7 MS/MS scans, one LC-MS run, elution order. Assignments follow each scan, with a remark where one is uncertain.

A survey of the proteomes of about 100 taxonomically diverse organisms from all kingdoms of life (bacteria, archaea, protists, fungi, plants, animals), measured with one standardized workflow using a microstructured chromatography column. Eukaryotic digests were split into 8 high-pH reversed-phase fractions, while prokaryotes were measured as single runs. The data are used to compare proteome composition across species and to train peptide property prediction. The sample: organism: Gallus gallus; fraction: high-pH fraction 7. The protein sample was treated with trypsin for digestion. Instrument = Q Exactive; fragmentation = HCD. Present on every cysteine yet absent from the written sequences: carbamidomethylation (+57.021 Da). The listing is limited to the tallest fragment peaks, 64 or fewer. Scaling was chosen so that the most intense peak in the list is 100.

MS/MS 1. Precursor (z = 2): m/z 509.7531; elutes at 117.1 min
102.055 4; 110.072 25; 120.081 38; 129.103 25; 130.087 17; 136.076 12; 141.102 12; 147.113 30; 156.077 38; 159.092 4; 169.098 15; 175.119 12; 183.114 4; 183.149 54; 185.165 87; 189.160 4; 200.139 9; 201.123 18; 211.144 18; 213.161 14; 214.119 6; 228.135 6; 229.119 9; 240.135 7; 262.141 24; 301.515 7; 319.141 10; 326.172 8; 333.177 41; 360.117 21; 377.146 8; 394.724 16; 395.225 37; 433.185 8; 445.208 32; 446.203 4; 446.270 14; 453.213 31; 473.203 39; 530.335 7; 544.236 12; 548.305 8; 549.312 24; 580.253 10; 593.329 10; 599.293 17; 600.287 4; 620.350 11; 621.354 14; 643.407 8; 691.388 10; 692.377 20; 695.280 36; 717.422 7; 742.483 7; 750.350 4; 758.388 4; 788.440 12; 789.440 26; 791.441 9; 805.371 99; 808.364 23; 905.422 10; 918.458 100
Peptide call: LPIDFNYH - 0.98
Fragment matches:
102.055 4 [unassigned]; 110.072 25 [Imm-H]; 120.081 38 [Imm-F]; 129.103 25 [unassigned]; 130.087 17 [unassigned]; 136.076 12 [Imm-Y]; 141.102 12 [unassigned]; 147.113 30 [unassigned]; 156.077 38 [y1]; 159.092 4 [unassigned]; 169.098 15 [unassigned]; 175.119 12 [unassigned]; 183.114 4 [unassigned]; 183.149 54 [a2]; 185.165 87 [unassigned]; 189.160 4 [unassigned]; 200.139 9 [unassigned]; 201.123 18 [unassigned]; 211.144 18 [b2]; 213.161 14 [unassigned]; 214.119 6 [unassigned]; 228.135 6 [unassigned]; 229.119 9 [unassigned]; 240.135 7 [unassigned]; 262.141 24 [unassigned]; 301.515 7 [unassigned]; 319.141 10 [y2]; 326.172 8 [internal-PID]; 333.177 41 [unassigned]; 360.117 21 [unassigned]; 377.146 8 [internal-DFN]; 394.724 16 [unassigned]; 395.225 37 [unassigned]; 433.185 8 [y3]; 445.208 32 [unassigned]; 446.203 4 [unassigned]; 446.270 14 [unassigned]; 453.213 31 [y7^2+]; 473.203 39 [unassigned]; 530.335 7 [unassigned]; 544.236 12 [unassigned]; 548.305 8 [unassigned]; 549.312 24 [unassigned]; 580.253 10 [y4]; 593.329 10 [unassigned]; 599.293 17 [unassigned]; 600.287 4 [unassigned]; 620.350 11 [unassigned]; 621.354 14 [unassigned]; 643.407 8 [unassigned]; 691.388 10 [unassigned]; 692.377 20 [unassigned]; 695.280 36 [y5]; 717.422 7 [unassigned]; 742.483 7 [unassigned]; 750.350 4 [internal-PIDFNY]; 758.388 4 [unassigned]; 788.440 12 [unassigned]; 789.440 26 [unassigned]; 791.441 9 [unassigned]; 805.371 99 [unassigned]; 808.364 23 [y6]; 905.422 10 [y7]; 918.458 100 [unassigned]

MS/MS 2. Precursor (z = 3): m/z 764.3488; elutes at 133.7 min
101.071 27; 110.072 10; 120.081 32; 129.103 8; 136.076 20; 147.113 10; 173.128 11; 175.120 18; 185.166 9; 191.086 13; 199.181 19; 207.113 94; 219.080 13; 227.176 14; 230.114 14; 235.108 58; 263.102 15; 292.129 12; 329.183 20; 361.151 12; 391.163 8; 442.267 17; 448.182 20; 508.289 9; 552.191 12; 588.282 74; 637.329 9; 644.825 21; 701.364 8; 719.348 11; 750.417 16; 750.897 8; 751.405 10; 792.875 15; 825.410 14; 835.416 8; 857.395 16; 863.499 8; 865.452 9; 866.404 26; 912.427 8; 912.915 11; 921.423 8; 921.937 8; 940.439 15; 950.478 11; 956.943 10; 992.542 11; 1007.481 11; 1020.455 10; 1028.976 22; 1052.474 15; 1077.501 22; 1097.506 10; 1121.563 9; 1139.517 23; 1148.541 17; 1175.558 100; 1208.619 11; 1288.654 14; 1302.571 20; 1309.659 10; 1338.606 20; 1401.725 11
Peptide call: SFGSAQEFVW[Trp->Kynurenin]AHDSSEYAIR - 0.90
Fragment matches:
101.071 27 [Imm-Q]; 110.072 10 [Imm-H]; 120.081 32 [Imm-F]; 129.103 8 [unassigned]; 136.076 20 [Imm-Y]; 147.113 10 [unassigned]; 173.128 11 [unassigned]; 175.120 18 [y1]; 185.166 9 [unassigned]; 191.086 13 [unassigned]; 199.181 19 [unassigned]; 207.113 94 [a2]; 219.080 13 [unassigned]; 227.176 14 [unassigned]; 230.114 14 [unassigned]; 235.108 58 [b2]; 263.102 15 [unassigned]; 292.129 12 [b3]; 329.183 20 [unassigned]; 361.151 12 [b4-18]; 391.163 8 [unassigned]; 442.267 17 [unassigned]; 448.182 20 [unassigned]; 508.289 9 [unassigned]; 552.191 12 [unassigned]; 588.282 74 [unassigned]; 637.329 9 [unassigned]; 644.825 21 [unassigned]; 701.364 8 [unassigned]; 719.348 11 [y12^2+]; 750.417 16 [unassigned]; 750.897 8 [unassigned]; 751.405 10 [unassigned]; 792.875 15 [y13^2+]; 825.410 14 [y7]; 835.416 8 [unassigned]; 857.395 16 [y14^2+]; 863.499 8 [unassigned]; 865.452 9 [unassigned]; 866.404 26 [unassigned]; 912.427 8 [y15-18^2+]; 912.915 11 [y15-17^2+]; 921.423 8 [y15^2+]; 921.937 8 [unassigned]; 940.439 15 [y8]; 950.478 11 [unassigned]; 956.943 10 [y16^2+]; 992.542 11 [unassigned]; 1007.481 11 [unassigned]; 1020.455 10 [y18-17^2+]; 1028.976 22 [y18^2+]; 1052.474 15 [unassigned]; 1077.501 22 [y9]; 1097.506 10 [unassigned]; 1121.563 9 [unassigned]; 1139.517 23 [unassigned]; 1148.541 17 [y10]; 1175.558 100 [unassigned]; 1208.619 11 [unassigned]; 1288.654 14 [unassigned]; 1302.571 20 [unassigned]; 1309.659 10 [unassigned]; 1338.606 20 [y11]; 1401.725 11 [unassigned]

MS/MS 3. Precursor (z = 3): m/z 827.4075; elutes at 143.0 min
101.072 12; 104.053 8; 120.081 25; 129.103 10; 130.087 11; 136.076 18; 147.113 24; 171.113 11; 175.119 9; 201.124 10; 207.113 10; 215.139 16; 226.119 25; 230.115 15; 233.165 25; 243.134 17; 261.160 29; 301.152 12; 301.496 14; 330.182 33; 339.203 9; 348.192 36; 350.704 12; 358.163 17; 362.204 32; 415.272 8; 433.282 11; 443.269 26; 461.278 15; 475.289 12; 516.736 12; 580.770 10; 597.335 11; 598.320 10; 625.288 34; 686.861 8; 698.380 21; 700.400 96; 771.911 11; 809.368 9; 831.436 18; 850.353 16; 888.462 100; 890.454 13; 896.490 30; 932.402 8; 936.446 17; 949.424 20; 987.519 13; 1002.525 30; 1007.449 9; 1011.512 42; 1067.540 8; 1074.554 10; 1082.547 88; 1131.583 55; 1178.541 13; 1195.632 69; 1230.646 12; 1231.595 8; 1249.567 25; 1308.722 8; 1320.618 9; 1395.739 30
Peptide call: LEDYSNQVTQAVGSVGMPQISQK via the M+1 peak - 0.99
Fragment matches:
101.072 12 [Imm-Q]; 104.053 8 [Imm-M]; 120.081 25 [unassigned]; 129.103 10 [y1-18]; 130.087 11 [y1-17]; 136.076 18 [Imm-Y]; 147.113 24 [y1]; 171.113 11 [unassigned]; 175.119 9 [unassigned]; 201.124 10 [unassigned]; 207.113 10 [unassigned]; 215.139 16 [a2]; 226.119 25 [unassigned]; 230.115 15 [unassigned]; 233.165 25 [unassigned]; 243.134 17 [b2]; 261.160 29 [unassigned]; 301.152 12 [internal-TQA]; 301.496 14 [unassigned]; 330.182 33 [unassigned]; 339.203 9 [internal-PQI]; 348.192 36 [unassigned]; 350.704 12 [y6^2+]; 358.163 17 [b3]; 362.204 32 [y3]; 415.272 8 [unassigned]; 433.282 11 [unassigned]; 443.269 26 [unassigned]; 461.278 15 [unassigned]; 475.289 12 [y4]; 516.736 12 [unassigned]; 580.770 10 [unassigned]; 597.335 11 [unassigned]; 598.320 10 [unassigned]; 625.288 34 [unassigned]; 686.861 8 [unassigned]; 698.380 21 [unassigned]; 700.400 96 [y6]; 771.911 11 [unassigned]; 809.368 9 [unassigned]; 831.436 18 [y7]; 850.353 16 [b7]; 888.462 100 [y8]; 890.454 13 [unassigned]; 896.490 30 [unassigned]; 932.402 8 [b8-17]; 936.446 17 [unassigned]; 949.424 20 [b8]; 987.519 13 [y9]; 1002.525 30 [unassigned]; 1007.449 9 [unassigned]; 1011.512 42 [unassigned]; 1067.540 8 [unassigned]; 1074.554 10 [y10]; 1082.547 88 [unassigned]; 1131.583 55 [y11]; 1178.541 13 [b10]; 1195.632 69 [unassigned]; 1230.646 12 [y12]; 1231.595 8 [unassigned]; 1249.567 25 [b11]; 1308.722 8 [unassigned]; 1320.618 9 [unassigned]; 1395.739 30 [unassigned]

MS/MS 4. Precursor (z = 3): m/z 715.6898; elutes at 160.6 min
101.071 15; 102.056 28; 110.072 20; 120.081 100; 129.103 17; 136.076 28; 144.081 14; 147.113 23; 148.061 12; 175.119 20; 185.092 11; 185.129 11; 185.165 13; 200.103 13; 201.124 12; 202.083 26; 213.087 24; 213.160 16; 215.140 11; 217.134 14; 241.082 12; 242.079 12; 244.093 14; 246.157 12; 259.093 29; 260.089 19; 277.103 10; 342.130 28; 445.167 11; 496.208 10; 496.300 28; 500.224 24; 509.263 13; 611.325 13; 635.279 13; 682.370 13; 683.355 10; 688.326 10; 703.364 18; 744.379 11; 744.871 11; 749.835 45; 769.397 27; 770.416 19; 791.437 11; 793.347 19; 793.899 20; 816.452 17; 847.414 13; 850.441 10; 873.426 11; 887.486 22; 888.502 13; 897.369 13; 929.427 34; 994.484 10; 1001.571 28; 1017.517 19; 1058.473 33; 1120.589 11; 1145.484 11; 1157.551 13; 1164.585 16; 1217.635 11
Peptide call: SNNEIVLVLQHFDNCVDK via the M+1 peak - 0.90
Fragment matches:
101.071 15 [Imm-Q]; 102.056 28 [Imm-E]; 110.072 20 [Imm-H]; 120.081 100 [Imm-F]; 129.103 17 [y1-18]; 136.076 28 [unassigned]; 144.081 14 [unassigned]; 147.113 23 [y1]; 148.061 12 [unassigned]; 175.119 20 [unassigned]; 185.092 11 [unassigned]; 185.129 11 [unassigned]; 185.165 13 [unassigned]; 200.103 13 [unassigned]; 201.124 12 [unassigned]; 202.083 26 [b2]; 213.087 24 [unassigned]; 213.160 16 [unassigned]; 215.140 11 [unassigned]; 217.134 14 [unassigned]; 241.082 12 [unassigned]; 242.079 12 [unassigned]; 244.093 14 [unassigned]; 246.157 12 [unassigned]; 259.093 29 [unassigned]; 260.089 19 [unassigned]; 277.103 10 [unassigned]; 342.130 28 [unassigned]; 445.167 11 [b4]; 496.208 10 [unassigned]; 496.300 28 [unassigned]; 500.224 24 [unassigned]; 509.263 13 [unassigned]; 611.325 13 [unassigned]; 635.279 13 [y5]; 682.370 13 [unassigned]; 683.355 10 [unassigned]; 688.326 10 [unassigned]; 703.364 18 [unassigned]; 744.379 11 [y12^2+]; 744.871 11 [unassigned]; 749.835 45 [unassigned]; 769.397 27 [unassigned]; 770.416 19 [b7]; 791.437 11 [unassigned]; 793.347 19 [unassigned]; 793.899 20 [y13^2+]; 816.452 17 [unassigned]; 847.414 13 [unassigned]; 850.441 10 [y14^2+]; 873.426 11 [unassigned]; 887.486 22 [unassigned]; 888.502 13 [unassigned]; 897.369 13 [y7]; 929.427 34 [unassigned]; 994.484 10 [unassigned]; 1001.571 28 [unassigned]; 1017.517 19 [unassigned]; 1058.473 33 [unassigned]; 1120.589 11 [unassigned]; 1145.484 11 [y9-17]; 1157.551 13 [unassigned]; 1164.585 16 [unassigned]; 1217.635 11 [unassigned]

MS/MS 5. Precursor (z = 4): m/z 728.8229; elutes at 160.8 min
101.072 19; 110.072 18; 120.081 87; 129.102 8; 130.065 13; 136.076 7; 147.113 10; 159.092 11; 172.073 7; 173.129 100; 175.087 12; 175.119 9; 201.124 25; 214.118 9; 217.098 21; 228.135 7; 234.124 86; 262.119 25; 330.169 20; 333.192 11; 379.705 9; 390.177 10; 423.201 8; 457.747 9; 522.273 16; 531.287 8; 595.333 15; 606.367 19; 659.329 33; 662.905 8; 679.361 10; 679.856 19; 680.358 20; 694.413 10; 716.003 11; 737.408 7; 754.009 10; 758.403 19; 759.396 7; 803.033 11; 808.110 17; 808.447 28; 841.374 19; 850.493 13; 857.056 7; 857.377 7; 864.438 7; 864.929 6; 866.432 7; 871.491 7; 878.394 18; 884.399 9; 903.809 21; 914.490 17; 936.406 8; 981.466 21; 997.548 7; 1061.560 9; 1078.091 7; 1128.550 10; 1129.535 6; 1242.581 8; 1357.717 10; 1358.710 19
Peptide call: NFQDFDCQEHDIETAFGVVHVTM[Oxidation]R via the M+1 peak - 0.85 / NFQDFDCQ[Deamidated]EHDIETAFGVVHVTM[Oxidation]R - 0.10
Fragment matches for the first candidate:
101.072 19 [Imm-Q]; 110.072 18 [Imm-H]; 120.081 87 [Imm-F]; 129.102 8 [unassigned]; 130.065 13 [unassigned]; 136.076 7 [unassigned]; 147.113 10 [unassigned]; 159.092 11 [unassigned]; 172.073 7 [unassigned]; 173.129 100 [internal-VT-28]; 175.087 12 [unassigned]; 175.119 9 [y1]; 201.124 25 [internal-VT]; 214.118 9 [unassigned]; 217.098 21 [unassigned]; 228.135 7 [unassigned]; 234.124 86 [a2]; 262.119 25 [b2]; 330.169 20 [y5^2+]; 333.192 11 [unassigned]; 379.705 9 [y6^2+]; 390.177 10 [b3]; 423.201 8 [y3]; 457.747 9 [y8^2+]; 522.273 16 [y4]; 531.287 8 [y9^2+]; 595.333 15 [y5-64]; 606.367 19 [unassigned]; 659.329 33 [y5]; 662.905 8 [unassigned]; 679.361 10 [unassigned]; 679.856 19 [unassigned]; 680.358 20 [unassigned]; 694.413 10 [unassigned]; 716.003 11 [unassigned]; 737.408 7 [unassigned]; 754.009 10 [y19^3+]; 758.403 19 [y6]; 759.396 7 [unassigned]; 803.033 11 [y20^3+]; 808.110 17 [unassigned]; 808.447 28 [unassigned]; 841.374 19 [y21^3+]; 850.493 13 [y8-64]; 857.056 7 [unassigned]; 857.377 7 [unassigned]; 864.438 7 [y15^2+]; 864.929 6 [unassigned]; 866.432 7 [unassigned]; 871.491 7 [unassigned]; 878.394 18 [unassigned]; 884.399 9 [unassigned]; 903.809 21 [unassigned]; 914.490 17 [y8]; 936.406 8 [unassigned]; 981.466 21 [unassigned]; 997.548 7 [unassigned]; 1061.560 9 [y9]; 1078.091 7 [unassigned]; 1128.550 10 [unassigned]; 1129.535 6 [unassigned]; 1242.581 8 [unassigned]; 1357.717 10 [unassigned]; 1358.710 19 [unassigned]

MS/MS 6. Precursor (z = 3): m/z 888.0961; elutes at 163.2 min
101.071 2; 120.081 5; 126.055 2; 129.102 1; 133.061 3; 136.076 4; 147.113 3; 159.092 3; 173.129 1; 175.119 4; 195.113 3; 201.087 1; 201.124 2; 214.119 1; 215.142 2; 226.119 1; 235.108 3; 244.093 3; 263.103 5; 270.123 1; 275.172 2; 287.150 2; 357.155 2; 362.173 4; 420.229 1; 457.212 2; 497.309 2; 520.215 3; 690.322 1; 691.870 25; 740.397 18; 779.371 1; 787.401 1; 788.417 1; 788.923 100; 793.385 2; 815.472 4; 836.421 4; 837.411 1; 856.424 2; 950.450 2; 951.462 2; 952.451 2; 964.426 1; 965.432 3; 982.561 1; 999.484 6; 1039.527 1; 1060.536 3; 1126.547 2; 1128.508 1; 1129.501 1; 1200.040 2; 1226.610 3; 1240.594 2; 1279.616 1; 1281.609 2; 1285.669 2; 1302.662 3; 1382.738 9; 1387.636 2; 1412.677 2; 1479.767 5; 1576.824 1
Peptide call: NNQYVACGSVSGVVNLYTTDVCLK via the M+1 peak - 0.90
Fragment matches:
101.071 2 [Imm-Q]; 120.081 5 [unassigned]; 126.055 2 [unassigned]; 129.102 1 [y1-18]; 133.061 3 [unassigned]; 136.076 4 [Imm-Y]; 147.113 3 [y1]; 159.092 3 [unassigned]; 173.129 1 [unassigned]; 175.119 4 [unassigned]; 195.113 3 [unassigned]; 201.087 1 [unassigned]; 201.124 2 [unassigned]; 214.119 1 [unassigned]; 215.142 2 [unassigned]; 226.119 1 [unassigned]; 235.108 3 [unassigned]; 244.093 3 [unassigned]; 263.103 5 [unassigned]; 270.123 1 [unassigned]; 275.172 2 [unassigned]; 287.150 2 [unassigned]; 357.155 2 [b3]; 362.173 4 [unassigned]; 420.229 1 [y3]; 457.212 2 [unassigned]; 497.309 2 [unassigned]; 520.215 3 [b4]; 690.322 1 [b6]; 691.870 25 [unassigned]; 740.397 18 [unassigned]; 779.371 1 [unassigned]; 787.401 1 [unassigned]; 788.417 1 [unassigned]; 788.923 100 [unassigned]; 793.385 2 [unassigned]; 815.472 4 [unassigned]; 836.421 4 [y7]; 837.411 1 [unassigned]; 856.424 2 [unassigned]; 950.450 2 [unassigned]; 951.462 2 [unassigned]; 952.451 2 [unassigned]; 964.426 1 [unassigned]; 965.432 3 [unassigned]; 982.561 1 [unassigned]; 999.484 6 [y8]; 1039.527 1 [unassigned]; 1060.536 3 [unassigned]; 1126.547 2 [unassigned]; 1128.508 1 [unassigned]; 1129.501 1 [unassigned]; 1200.040 2 [unassigned]; 1226.610 3 [y10]; 1240.594 2 [unassigned]; 1279.616 1 [unassigned]; 1281.609 2 [unassigned]; 1285.669 2 [unassigned]; 1302.662 3 [unassigned]; 1382.738 9 [unassigned]; 1387.636 2 [unassigned]; 1412.677 2 [unassigned]; 1479.767 5 [unassigned]; 1576.824 1 [unassigned]

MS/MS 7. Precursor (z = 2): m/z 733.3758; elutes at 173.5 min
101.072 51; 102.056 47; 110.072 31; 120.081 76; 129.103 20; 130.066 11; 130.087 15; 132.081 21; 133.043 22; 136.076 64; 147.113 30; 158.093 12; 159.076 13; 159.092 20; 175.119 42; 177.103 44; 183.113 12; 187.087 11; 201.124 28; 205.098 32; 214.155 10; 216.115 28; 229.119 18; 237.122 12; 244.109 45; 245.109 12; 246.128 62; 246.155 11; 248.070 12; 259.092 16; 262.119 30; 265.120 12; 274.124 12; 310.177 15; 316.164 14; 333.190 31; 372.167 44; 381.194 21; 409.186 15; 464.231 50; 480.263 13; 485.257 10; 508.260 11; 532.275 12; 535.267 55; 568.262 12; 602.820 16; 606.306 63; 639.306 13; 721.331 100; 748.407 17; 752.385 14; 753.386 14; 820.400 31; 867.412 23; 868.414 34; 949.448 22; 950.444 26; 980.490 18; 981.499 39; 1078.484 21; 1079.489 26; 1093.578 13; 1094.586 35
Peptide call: GWQLIDLAEEYK via the M+1 peak - 0.75 / GWQLLDLAEEYK via the M+1 peak - 0.25
Fragment matches for the first candidate:
101.072 51 [Imm-Q]; 102.056 47 [Imm-E]; 110.072 31 [unassigned]; 120.081 76 [unassigned]; 129.103 20 [y1-18]; 130.066 11 [unassigned]; 130.087 15 [y1-17]; 132.081 21 [unassigned]; 133.043 22 [unassigned]; 136.076 64 [Imm-Y]; 147.113 30 [y1]; 158.093 12 [unassigned]; 159.076 13 [unassigned]; 159.092 20 [Imm-W]; 175.119 42 [unassigned]; 177.103 44 [unassigned]; 183.113 12 [unassigned]; 187.087 11 [unassigned]; 201.124 28 [unassigned]; 205.098 32 [unassigned]; 214.155 10 [unassigned]; 216.115 28 [a2]; 229.119 18 [unassigned]; 237.122 12 [unassigned]; 244.109 45 [b2]; 245.109 12 [unassigned]; 246.128 62 [unassigned]; 246.155 11 [unassigned]; 248.070 12 [unassigned]; 259.092 16 [unassigned]; 262.119 30 [unassigned]; 265.120 12 [unassigned]; 274.124 12 [unassigned]; 310.177 15 [y2]; 316.164 14 [unassigned]; 333.190 31 [unassigned]; 372.167 44 [b3]; 381.194 21 [unassigned]; 409.186 15 [unassigned]; 464.231 50 [unassigned]; 480.263 13 [unassigned]; 485.257 10 [b4]; 508.260 11 [unassigned]; 532.275 12 [unassigned]; 535.267 55 [unassigned]; 568.262 12 [y4]; 602.820 16 [unassigned]; 606.306 63 [unassigned]; 639.306 13 [y5]; 721.331 100 [unassigned]; 748.407 17 [unassigned]; 752.385 14 [y6]; 753.386 14 [y6 iso1]; 820.400 31 [unassigned]; 867.412 23 [y7]; 868.414 34 [y7 iso1]; 949.448 22 [unassigned]; 950.444 26 [unassigned]; 980.490 18 [y8]; 981.499 39 [y8 iso1]; 1078.484 21 [unassigned]; 1079.489 26 [unassigned]; 1093.578 13 [y9]; 1094.586 35 [y9 iso1]